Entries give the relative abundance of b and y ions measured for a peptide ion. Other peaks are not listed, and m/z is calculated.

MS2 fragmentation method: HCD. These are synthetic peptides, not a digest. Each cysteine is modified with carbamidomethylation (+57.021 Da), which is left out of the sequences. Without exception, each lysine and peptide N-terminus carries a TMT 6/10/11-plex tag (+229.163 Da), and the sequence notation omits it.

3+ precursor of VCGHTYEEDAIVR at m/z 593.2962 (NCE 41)
  175.12 [68] <y1>
  274.19 [11] <y2>
  329.24 [25] <b1>
  342.18 [43] <b4 2+>
  387.27 [7] <y3>
  392.70 [31] <b5 2+>
  458.31 [74] <y4>
  474.23 [3] <b6 2+>
  489.27 [55] <b2>
  538.76 [6] <b7 2+>
  546.29 [100] <b3>
  573.34 [26] <y5>
  603.28 [3] <b8 2+>
  660.79 [10] <b9 2+>
  683.35 [17] <b4>
  696.31 [2] <b10 2+>
  702.38 [31] <y6>
  784.40 [3] <b5>
  802.38 [1] <b12 2+>
  831.42 [40] <y7>
  994.48 [34] <y8>
  1095.53 [18] <y9>

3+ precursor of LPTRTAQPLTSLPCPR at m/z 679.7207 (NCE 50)
  175.12 [43] <y1>
  265.13 [2] <y4 2+>
  272.17 [33] <y2>
  343.25 [100] <b1>
  349.23 [6] <b4 2+>
  399.76 [2] <b5 2+>
  432.20 [5] <y3>
  435.27 [7] <b6 2+>
  440.31 [3] <b2>
  499.30 [36] <b7 2+>
  529.26 [34] <y4>
  541.35 [13] <b3>
  547.83 [15] <b8 2+>
  604.37 [9] <b9 2+>
  642.34 [7] <y5>
  654.90 [4] <b10 2+>
  729.37 [10] <y6>
  830.42 [13] <y7>
  869.54 [5] <b6>
  943.50 [6] <y8>
  997.60 [7] <b7>
  1040.56 [23] <y9>
  1168.61 [3] <y10>
  1239.65 [3] <y11>
  1308.78 [2] <b10>
  1340.70 [2] <y12>

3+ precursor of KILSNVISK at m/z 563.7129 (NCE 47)
  294.22 [44] <b1 2+>
  350.76 [37] <b2 2+>
  376.28 [43] <y1>
  407.30 [30] <b3 2+>
  450.82 [42] <b4 2+>
  463.31 [100] <y2>
  507.84 [73] <b5 2+>
  557.37 [13] <b6 2+>
  576.39 [50] <y3>
  587.43 [26] <b1>
  675.46 [8] <y4>
  700.51 [8] <b2>
  789.50 [6] <y5>
  813.60 [5] <b3>
  876.54 [12] <y6>
  900.63 [5] <b4>
  989.62 [4] <y7>
  1014.67 [16] <b5>
  1113.74 [4] <b6>

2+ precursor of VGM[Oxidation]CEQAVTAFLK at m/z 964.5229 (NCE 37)
  329.24 [52] <b1>
  376.28 [100] <y1>
  386.26 [28] <b2>
  489.36 [50] <y2>
  533.30 [5] <b3>
  636.43 [56] <y3>
  693.33 [3] <b4>
  707.47 [36] <y4>
  808.51 [62] <y5>
  822.37 [7] <b5>
  907.58 [27] <y6>
  950.43 [11] <b6>
  978.62 [25] <y7>
  1021.46 [14] <b7>
  1106.68 [14] <y8>
  1120.53 [8] <b8>
  1221.58 [5] <b9>
  1235.72 [15] <y9>
  1292.62 [5] <b10>
  1395.75 [8] <y10>
  1439.69 [3] <b11>
  1552.77 [2] <b12>
  1599.81 [1] <y12>